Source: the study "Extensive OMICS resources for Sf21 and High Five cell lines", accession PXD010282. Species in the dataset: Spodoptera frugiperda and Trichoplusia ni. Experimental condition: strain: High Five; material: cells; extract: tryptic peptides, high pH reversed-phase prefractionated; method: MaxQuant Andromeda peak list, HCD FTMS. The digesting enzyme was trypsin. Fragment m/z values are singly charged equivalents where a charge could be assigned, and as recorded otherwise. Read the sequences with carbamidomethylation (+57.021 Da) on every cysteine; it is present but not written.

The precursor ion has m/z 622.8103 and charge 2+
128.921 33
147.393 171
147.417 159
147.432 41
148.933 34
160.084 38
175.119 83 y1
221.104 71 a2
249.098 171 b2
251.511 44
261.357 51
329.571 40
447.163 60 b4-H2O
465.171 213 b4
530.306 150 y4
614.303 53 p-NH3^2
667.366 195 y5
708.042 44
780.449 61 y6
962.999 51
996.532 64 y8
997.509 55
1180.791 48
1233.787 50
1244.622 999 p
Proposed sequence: [Gln->pyro-Glu]-QHSELHQQVR
Probability: 99%
Modified residues: cyclisation to pyroglutamate on the N-terminus | Elemental formula: C52H81N19O17 | Calculated monoisotopic mass: 1243.6058 Da | Precursor mass error: +0.2 ppm | Matched intensity: 71% | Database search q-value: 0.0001 | Species: Trichoplusia ni